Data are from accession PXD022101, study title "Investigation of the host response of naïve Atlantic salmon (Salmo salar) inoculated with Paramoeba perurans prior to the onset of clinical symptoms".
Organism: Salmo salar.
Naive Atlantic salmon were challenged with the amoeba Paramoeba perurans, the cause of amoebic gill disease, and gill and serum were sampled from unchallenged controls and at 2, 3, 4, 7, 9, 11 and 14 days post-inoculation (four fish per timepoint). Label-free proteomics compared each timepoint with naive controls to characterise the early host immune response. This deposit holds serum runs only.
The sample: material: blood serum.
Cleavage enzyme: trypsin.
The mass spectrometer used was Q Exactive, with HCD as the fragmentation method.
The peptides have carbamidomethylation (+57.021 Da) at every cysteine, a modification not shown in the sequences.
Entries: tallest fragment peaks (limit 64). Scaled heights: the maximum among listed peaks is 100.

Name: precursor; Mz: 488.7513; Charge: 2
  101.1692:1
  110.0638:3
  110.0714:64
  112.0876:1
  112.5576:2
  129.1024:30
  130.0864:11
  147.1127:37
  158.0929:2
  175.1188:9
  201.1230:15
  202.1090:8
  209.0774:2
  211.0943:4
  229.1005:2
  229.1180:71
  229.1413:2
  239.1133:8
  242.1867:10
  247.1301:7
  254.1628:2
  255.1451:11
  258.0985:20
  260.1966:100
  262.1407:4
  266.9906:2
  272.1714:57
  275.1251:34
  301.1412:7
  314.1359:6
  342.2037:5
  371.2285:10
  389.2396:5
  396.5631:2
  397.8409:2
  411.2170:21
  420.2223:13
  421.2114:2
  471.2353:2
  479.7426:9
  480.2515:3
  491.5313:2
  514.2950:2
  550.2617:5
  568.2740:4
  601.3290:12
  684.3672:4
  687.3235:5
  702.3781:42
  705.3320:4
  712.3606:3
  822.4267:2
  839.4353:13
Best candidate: HHTSLEPR
Confidence in the match: very strong, 99%
Molecular formula: C41H65N15O13
Mass error: -0.6 ppm
Matched intensity: 48%
Cleavages seen: 6 of 7
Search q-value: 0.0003
Protein match: Venom factor isoform X1 (LOC106592053, A0ABM3DZ83)
Location: 60-67
Observed mass: 975.488 Da
Stretches of unproven order: L5-E6
Ion assignments:
  101.1692:1 unassigned
  110.0638:3 unassigned
  110.0714:64 immonium H
  112.0876:1 immonium R-NH3
  112.5576:2 unassigned
  129.1024:30 unassigned
  130.0864:11 unassigned
  147.1127:37 unassigned
  158.0929:2 y1-NH3+
  175.1188:9 y1+
  201.1230:15 int SL
  202.1090:8 unassigned
  209.0774:2 unassigned
  211.0943:4 unassigned
  229.1005:2 unassigned
  229.1180:71 unassigned
  229.1413:2 unassigned
  239.1133:8 int HT
  242.1867:10 unassigned
  247.1301:7 a2+
  254.1628:2 y2-H2O+
  255.1451:11 y2-NH3+
  258.0985:20 unassigned
  260.1966:100 unassigned
  262.1407:4 unassigned
  266.9906:2 unassigned
  272.1714:57 y2+
  275.1251:34 b2+
  301.1412:7 unassigned
  314.1359:6 unassigned
  342.2037:5 unassigned
  371.2285:10 unassigned
  389.2396:5 unassigned
  396.5631:2 unassigned
  397.8409:2 unassigned
  411.2170:21 y7-H2O++
  420.2223:13 y7++
  421.2114:2 unassigned
  471.2353:2 unassigned
  479.7426:9 prec-H2O++
  480.2515:3 unassigned
  491.5313:2 unassigned
  514.2950:2 y4+
  550.2617:5 unassigned
  568.2740:4 unassigned
  601.3290:12 y5+
  684.3672:4 y6-H2O+
  687.3235:5 b6-H2O+
  702.3781:42 y6+
  705.3320:4 b6+
  712.3606:3 unassigned
  822.4267:2 unassigned
  839.4353:13 y7+